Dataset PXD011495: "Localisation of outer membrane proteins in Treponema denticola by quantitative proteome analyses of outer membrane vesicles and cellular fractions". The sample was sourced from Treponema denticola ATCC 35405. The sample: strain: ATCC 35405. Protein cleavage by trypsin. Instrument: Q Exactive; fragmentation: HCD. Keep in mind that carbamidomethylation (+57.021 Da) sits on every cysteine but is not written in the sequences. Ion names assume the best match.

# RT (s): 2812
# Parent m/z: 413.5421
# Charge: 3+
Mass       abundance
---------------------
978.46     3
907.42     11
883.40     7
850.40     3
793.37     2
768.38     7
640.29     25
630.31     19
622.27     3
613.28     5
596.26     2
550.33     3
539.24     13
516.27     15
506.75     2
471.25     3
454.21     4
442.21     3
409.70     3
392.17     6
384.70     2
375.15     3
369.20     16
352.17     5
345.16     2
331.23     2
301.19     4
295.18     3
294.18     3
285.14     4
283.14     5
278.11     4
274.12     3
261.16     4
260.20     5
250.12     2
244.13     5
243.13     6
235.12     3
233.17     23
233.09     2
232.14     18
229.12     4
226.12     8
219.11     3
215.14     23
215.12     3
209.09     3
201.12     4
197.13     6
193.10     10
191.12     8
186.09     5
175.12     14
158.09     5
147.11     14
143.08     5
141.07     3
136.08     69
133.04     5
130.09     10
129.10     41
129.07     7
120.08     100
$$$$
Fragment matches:
175.12  y1
232.14  y2
369.20  y3
516.27  y4
630.31  y5
793.37  y6
850.40  y7
907.42  y8
454.21  y8++
978.46  y9
261.16  b2
158.09  y1-NH3
215.12  y2-NH3
352.17  y3-NH3
613.28  y5-NH3
233.17  a2
129.07  AG internal
186.09  AGG internal
191.12  FA-CO internal
219.11  FA internal
250.12  YN-CO internal
278.11  YN internal
285.14  FH internal
120.08  F immonium
136.08  Y immonium
Possible peptides:
  LFAGGYNFHGR (confidence 0.99)
Chemical formula: C58H79N17O14
Explained intensity: 58%
Source protein: Peptidase T (pepT, Q73P74)
Species: Treponema denticola
Termini: one end was not made by the enzyme
Residues the ladder does not order: L1-F2